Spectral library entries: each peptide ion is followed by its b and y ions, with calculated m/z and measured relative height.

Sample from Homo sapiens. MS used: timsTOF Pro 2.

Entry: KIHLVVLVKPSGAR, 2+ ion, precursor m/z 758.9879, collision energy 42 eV
303.18 100 y3
379.25 49 b3
487.26 21 y5
492.33 87 b4
591.40 29 b5
615.36 53 y6
690.47 46 b6
714.43 31 y7
803.55 8 b7
827.51 65 y8
926.58 39 y9
1025.65 57 y10
1138.73 22 y11

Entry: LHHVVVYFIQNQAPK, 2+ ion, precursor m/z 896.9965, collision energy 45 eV
244.17 60 y2
388.21 71 b3
487.28 42 b4
586.35 65 b5
685.36 100 y6
685.41 61 b6
798.45 28 y7
848.48 72 b7
945.52 12 y8
995.55 52 b8
1108.58 12 y9
1108.63 51 b9
1207.65 30 y10
1306.72 63 y11
1542.84 12 y13

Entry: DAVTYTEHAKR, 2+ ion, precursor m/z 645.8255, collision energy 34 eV
286.14 15 b3
303.21 69 y2
374.25 39 y3
387.19 67 b4
511.31 100 y4
640.35 66 y5
741.40 75 y6
904.46 52 y7
1005.51 87 y8
1116.53 21 b10